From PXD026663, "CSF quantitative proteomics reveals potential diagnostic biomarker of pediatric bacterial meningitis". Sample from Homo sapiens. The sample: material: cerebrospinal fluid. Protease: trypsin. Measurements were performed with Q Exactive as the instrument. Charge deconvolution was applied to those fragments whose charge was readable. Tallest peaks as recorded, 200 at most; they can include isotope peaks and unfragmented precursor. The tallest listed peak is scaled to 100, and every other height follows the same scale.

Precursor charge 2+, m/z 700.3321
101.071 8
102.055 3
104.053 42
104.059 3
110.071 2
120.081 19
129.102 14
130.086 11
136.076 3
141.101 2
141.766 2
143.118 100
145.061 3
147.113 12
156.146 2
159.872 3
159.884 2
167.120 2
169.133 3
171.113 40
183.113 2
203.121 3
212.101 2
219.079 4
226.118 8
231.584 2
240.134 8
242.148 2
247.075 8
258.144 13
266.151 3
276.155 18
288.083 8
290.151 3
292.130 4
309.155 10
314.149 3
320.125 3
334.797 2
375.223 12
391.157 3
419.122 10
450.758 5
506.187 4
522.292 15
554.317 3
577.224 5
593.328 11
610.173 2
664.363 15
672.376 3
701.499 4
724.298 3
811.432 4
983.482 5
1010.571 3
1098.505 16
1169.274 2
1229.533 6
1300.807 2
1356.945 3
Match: AVMDD[+57.0215]FAAFVEK - likely, 75%
Measured neutral mass: 1398.650 Da
Fragment ions: 102.055: Imm-E | 104.053: Imm-M | 120.081: Imm-F | 129.102: y1-18 | 130.086: y1-17 | 143.118: a2 | 147.113: y1 | 171.113: b2 | 219.079: internal MD-28 | 247.075: internal MD | 258.144: y2-18 | 276.155: y2 | 288.083: internal DD[+57.0215] | 290.151: internal FAA | 292.130: internal D[+57.0215]F-28 | 320.125: internal D[+57.0215]F | 375.223: y3 | 391.157: internal D[+57.0215]FA | 419.122: internal MDD[+57.0215] | 506.187: internal DD[+57.0215]FA | 522.292: y4 | 593.328: y5 | 664.363: y6 | 811.432: y7 | 983.482: y8 | 1098.505: y9